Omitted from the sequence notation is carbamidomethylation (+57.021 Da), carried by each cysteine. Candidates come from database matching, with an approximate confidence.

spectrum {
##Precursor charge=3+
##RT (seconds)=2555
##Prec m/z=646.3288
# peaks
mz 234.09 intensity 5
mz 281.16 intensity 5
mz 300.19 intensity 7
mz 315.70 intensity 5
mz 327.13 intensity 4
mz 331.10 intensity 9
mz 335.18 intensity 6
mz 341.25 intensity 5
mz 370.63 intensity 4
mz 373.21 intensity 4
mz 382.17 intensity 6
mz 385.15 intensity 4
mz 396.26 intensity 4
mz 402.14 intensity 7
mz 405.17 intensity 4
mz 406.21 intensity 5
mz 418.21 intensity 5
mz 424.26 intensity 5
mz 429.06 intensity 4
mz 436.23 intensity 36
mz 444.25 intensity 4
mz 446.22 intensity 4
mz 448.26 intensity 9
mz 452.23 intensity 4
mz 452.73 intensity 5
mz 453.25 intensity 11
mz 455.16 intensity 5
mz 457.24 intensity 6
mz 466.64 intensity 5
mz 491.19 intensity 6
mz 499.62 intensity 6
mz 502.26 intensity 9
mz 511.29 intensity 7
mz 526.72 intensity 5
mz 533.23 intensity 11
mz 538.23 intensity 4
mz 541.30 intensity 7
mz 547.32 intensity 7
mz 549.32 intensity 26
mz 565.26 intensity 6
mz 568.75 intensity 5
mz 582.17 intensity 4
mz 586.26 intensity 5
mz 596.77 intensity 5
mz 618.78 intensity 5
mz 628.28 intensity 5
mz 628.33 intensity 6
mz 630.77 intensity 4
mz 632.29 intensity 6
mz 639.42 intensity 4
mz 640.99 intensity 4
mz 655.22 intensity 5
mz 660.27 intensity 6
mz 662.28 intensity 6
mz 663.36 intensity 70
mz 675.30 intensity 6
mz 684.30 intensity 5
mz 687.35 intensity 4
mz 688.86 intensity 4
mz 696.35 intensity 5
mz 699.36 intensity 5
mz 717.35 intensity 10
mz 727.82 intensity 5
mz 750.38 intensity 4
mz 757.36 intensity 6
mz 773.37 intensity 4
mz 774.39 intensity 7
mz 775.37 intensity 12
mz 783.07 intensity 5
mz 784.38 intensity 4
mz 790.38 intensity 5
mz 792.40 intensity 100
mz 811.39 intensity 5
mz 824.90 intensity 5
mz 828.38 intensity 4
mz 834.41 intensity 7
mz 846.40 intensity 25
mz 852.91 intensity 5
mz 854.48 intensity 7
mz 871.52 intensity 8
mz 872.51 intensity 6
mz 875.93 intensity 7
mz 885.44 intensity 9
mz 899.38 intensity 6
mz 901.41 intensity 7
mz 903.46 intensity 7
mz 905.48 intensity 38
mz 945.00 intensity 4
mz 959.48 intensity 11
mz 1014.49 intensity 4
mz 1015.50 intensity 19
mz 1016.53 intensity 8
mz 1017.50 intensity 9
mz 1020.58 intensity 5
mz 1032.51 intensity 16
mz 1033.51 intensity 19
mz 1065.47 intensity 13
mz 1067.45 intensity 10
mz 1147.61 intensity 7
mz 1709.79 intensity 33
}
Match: SVLACTSALELENLNFR [confident, 99%]
Modified residues: only the fixed ones; Error: -4.0 ppm; Protein: PilF-related tetratricopeptide repeat protein (CCNA_02111, A0A0H3C9T5); Measured neutral mass: 1935.965 Da
Labelled peaks:
  436.23 y3+
  549.32 y4+
  663.36 y5+
  792.40 y6+
  905.48 y7+
  453.25 y7++
  1147.61 y9+
  875.93 y15++
  300.19 b3+
  790.38 b8+
  903.46 b9+
  1032.51 b10+
  774.39 y6-H2O+
  775.37 y6-NH3+
  444.25 y7-H2O++
  1017.50 y8-NH3+
  885.44 b9-H2O+
  1014.49 b10-H2O+
  373.21 TSAL internal
  1033.51 b10+ 13C

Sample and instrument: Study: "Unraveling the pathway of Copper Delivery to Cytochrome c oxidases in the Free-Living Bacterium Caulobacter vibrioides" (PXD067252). The origin of the sample is Caulobacter vibrioides NA1000. The sample: strain: NA1000; material: whole cells. The protease used was trypsin. Measurements were performed with timsTOF Pro as the instrument.